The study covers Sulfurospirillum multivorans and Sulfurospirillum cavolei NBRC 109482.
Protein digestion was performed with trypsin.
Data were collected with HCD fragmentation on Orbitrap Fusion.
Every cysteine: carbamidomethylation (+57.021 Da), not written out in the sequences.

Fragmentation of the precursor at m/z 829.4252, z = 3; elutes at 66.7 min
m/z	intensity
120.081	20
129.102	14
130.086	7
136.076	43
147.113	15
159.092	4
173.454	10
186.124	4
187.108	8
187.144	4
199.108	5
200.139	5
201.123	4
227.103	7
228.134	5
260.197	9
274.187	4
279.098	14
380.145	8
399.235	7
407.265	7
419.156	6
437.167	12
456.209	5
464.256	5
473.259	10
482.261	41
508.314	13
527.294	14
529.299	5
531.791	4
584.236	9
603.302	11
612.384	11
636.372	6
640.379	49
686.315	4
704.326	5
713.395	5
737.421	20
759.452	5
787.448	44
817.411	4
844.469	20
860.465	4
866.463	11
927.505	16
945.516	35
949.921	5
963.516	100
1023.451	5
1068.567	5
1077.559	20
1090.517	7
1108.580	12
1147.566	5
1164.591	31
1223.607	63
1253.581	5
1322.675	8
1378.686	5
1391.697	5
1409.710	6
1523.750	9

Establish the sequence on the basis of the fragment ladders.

Precursor at m/z 829.4252 and 3+, hence neutral mass 2485.254 Da.

From the C-terminus, the y series, with water plus one proton (19.018) as its origin:
y1 147.113: +128.095 = K
y2 260.197: +113.084 = L/I
y3 407.265: +147.068 = F
y4 508.314: +101.049 = T
y5 636.372: +128.058 = Q
y6 737.421: +101.049 = T
y7 866.463: +129.042 = E
y8 963.516: +97.053 = P
y9 1077.559: +114.043 = N
y10 1164.591: +87.032 = S
y12 1378.686: +214.095 = a gap (could be D + V, in either order)
End of the y ladder to MH+: 1107.58 = residues left unassigned

b ions in order from the N-terminus, measured from a proton (1.007):
b 399.235: +398.228 = residues left unassigned
b 527.294: +128.059 = Q
b 640.379: +113.085 = L/I
b 787.448: +147.069 = F
b 844.469: +57.021 = G
b 945.516: +101.047 = T
b 1108.580: +163.064 = Y
b 1223.607: +115.027 = D
b 1322.675: +99.068 = V
b 1409.710: +87.035 = S
b 1523.750: +114.040 = N

Combined: {398.228}QLFGTYDVSNPETQTFLK. These steps give only the mass of each gap. Leu and Ile weigh the same, so both are written L.

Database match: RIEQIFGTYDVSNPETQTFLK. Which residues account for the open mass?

RIE accounts for the 398.228 gap (calc. 398.228).
The peptide's calculated mass is 2485.249 Da.

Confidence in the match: very strong, 99%
Fragment annotation:
ion	m/z
imm(F)	120.081
y1-H2O	129.102
y1-NH3	130.086
imm(Y)	136.076
y1	147.113
internal-VS	187.108
internal-PE-CO	199.108
internal-PE	227.103
y2	260.197
internal-YD	279.098
internal-TYD	380.145
b3	399.235
y3	407.265
internal-GTYD	437.167
internal-PETQ	456.209
b8-H2O++	464.256
b8++	473.259
y8++	482.261
y4	508.314
b4	527.294
b10-H2O++	603.302
a5	612.384
y5	636.372
b5	640.379
internal-PETQTF	704.326
y6	737.421
a6	759.452
b6	787.448
b7	844.469
y7	866.463
b8-H2O	927.505
b8	945.516
y8	963.516
y9	1077.559
b9	1108.580
y10-NH3	1147.566
y10	1164.591
b10	1223.607
b11	1322.675
y12	1378.686
b12-H2O	1391.697
b12	1409.710
b13	1523.750